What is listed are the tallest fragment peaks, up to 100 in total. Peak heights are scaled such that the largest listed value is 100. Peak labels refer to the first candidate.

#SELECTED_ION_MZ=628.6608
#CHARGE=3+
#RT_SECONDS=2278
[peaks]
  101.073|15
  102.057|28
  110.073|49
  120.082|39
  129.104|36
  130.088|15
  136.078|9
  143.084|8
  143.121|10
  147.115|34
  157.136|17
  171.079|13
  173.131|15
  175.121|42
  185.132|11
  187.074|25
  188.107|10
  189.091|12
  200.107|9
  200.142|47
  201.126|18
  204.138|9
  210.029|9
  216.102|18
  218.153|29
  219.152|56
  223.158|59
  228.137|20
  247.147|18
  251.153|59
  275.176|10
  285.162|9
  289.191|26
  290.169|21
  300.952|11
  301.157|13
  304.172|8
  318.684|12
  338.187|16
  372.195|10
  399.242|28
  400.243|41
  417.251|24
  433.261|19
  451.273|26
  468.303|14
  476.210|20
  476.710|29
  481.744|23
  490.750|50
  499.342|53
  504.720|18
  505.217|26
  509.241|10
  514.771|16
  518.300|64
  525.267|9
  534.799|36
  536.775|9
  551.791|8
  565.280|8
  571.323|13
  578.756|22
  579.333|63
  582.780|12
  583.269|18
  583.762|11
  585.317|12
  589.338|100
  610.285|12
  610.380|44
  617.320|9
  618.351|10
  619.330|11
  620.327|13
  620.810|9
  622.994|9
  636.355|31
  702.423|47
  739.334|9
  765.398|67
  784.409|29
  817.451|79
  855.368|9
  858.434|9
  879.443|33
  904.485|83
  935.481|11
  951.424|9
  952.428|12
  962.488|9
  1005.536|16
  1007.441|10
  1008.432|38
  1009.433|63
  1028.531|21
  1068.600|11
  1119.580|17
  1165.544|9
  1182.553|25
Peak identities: 101.073 = immonium Q | 102.057 = immonium E | 110.073 = immonium H | 129.104 = y1-H2O+ | 130.088 = y1-NH3+ | 143.084 = int. AA | 147.115 = y1+ | 157.136 = int. LA-CO | 171.079 = int. TS-H2O | 185.132 = int. LA | 187.074 = int. GE | 188.107 = int. NT-CO | 189.091 = int. TS | 200.107 = int. QA | 200.142 = y2-H2O+ | 201.126 = y2-NH3+ | 216.102 = int. NT | 218.153 = y2+ | 223.158 = a2+ | 251.153 = b2+ | 289.191 = y3+ | 290.169 = b5++ | 301.157 = int. ATQ | 318.684 = b6++ | 338.187 = b3+ | 372.195 = int. ATQA | 399.242 = y4-H2O+ | 417.251 = y4+ | 433.261 = b4-H2O+ | 451.273 = b4+ | 481.744 = b9-H2O++ | 490.750 = b9++ | 518.300 = y5+ | 571.323 = y6-H2O+ | 579.333 = b5+ | 582.780 = b11-H2O++ | 583.269 = b11-NH3++ | 589.338 = y6+ | 619.330 = b6-NH3+ | 636.355 = b6+ | 702.423 = y7+ | 765.398 = b7+ | 817.451 = y8+ | 879.443 = b8+ | 904.485 = y9+ | 962.488 = b9-H2O+ | 1005.536 = y10+ | 1119.580 = y11+ | 1182.553 = b11+
What it could be:
1. HISLQGENTSDLATQAAK	99%
Mods: none
Theoretical neutral mass: 1882.9385 Da
Intensity explained: 61%
Observed mass: 1882.961 Da

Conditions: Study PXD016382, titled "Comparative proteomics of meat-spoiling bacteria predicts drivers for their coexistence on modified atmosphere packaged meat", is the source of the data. Digestion: trypsin. MS/MS on Q Exactive HF-X, fragmentation by HCD.